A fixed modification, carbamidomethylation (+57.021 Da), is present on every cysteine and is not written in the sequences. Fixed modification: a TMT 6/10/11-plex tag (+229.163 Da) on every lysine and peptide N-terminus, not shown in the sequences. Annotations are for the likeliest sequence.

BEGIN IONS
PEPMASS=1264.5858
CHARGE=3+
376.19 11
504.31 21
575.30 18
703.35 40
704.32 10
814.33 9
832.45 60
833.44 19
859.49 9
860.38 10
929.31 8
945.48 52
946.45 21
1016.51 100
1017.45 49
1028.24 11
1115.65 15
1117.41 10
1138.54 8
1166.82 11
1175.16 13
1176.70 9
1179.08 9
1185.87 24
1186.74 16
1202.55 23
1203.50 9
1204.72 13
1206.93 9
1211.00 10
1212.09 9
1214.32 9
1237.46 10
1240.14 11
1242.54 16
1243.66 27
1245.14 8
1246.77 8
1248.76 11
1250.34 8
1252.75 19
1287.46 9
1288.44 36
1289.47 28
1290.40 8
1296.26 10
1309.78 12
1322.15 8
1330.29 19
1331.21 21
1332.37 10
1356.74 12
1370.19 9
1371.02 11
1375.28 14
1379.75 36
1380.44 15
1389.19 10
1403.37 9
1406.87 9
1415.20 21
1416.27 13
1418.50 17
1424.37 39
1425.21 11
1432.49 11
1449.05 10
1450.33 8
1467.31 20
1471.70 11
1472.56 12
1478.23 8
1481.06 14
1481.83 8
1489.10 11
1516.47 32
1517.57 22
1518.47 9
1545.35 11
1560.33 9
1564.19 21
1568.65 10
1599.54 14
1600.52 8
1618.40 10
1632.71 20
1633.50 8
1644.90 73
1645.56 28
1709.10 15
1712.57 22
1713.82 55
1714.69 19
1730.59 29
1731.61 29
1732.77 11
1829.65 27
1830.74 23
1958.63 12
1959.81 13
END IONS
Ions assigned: 376.19 (y1 +K) | 504.31 (y2 +Q) | 575.30 (y3 +A) | 703.35 (y4 +Q) | 832.45 (y5 +E) | 945.48 (y6 +L) | 1016.51 (y7 +A) | 1115.65 (y8 +V) | 1202.55 (y9 +S) | 1138.54 (y18(2+)) | 1252.75 (y20(2+) +DL) | 1467.31 (y24(2+)) | 1175.16 (b9) | 1288.44 (b10 +I) | 1403.37 (b11 +D) | 1516.47 (b12 +L) | 1730.59 (b14 +TI) | 1829.65 (b15 +V) | 1958.63 (b16 +E) | 1424.37 (b24(2+)) | 1545.35 (b26(2+) +LE) | 1644.90 (b28(2+) +QA) | 814.33 (y5-H2O) | 1418.50 (b12-H3PO4) | 1599.54 (b13-H2O) | 1632.71 (b14-H3PO4) | 1712.57 (b14-H2O) | 1117.41 (b19-H3PO4(2+)) | 1246.77 (b21-H3PO4(2+)) | 1379.75 (b23-H2O(2+)) | 1375.28 (b24-H3PO4(2+)) | 1415.20 (b24-H2O(2+)) | 1471.70 (b25-H2O(2+)) | 1560.33 (b27-H3PO4(2+) or y26-H2O(2+)) | 704.32 (y4 M+1) | 833.44 (y5 M+1) | 946.45 (y6 M+1) | 1017.45 (y7 M+1) | 1203.50 (y9 M+1) | 1289.47 (b10 M+1) | 1517.57 (b12 M+1) | 1600.52 (b13-H2O M+1) | 1731.61 (b14 M+1) | 1830.74 (b15 M+1) | 1959.81 (b16 M+1)
Best hit: GSNS[Phospho]GM[Oxidation]DSNIDLTIVEDEEEESVALEQAQK (confidence 0.45) / GS[Phospho]NSGM[Oxidation]DSNIDLTIVEDEEEESVALEQAQK (confidence 0.45) / GSNSGM[Oxidation]DS[Phospho]NIDLTIVEDEEEESVALEQAQK (confidence 0.10)
Same sequence; the site is what is uncertain.
Protein: Caveolae-associated protein 2 (CAVIN2, O95810)
Protein's organism: Homo sapiens
Measured neutral mass: 3790.736 Da

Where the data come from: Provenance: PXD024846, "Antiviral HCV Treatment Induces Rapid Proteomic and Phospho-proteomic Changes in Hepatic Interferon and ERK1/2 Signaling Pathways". Organism: Homo sapiens. Conditions of this sample: material: liver biopsy; clinical group: chronic hepatitis C virus infection; treatment: before and after direct-acting antiviral therapy mixed in TMT plex. Instrument | Orbitrap Fusion. The fragment scans are low resolution (about ±0.5 m/z).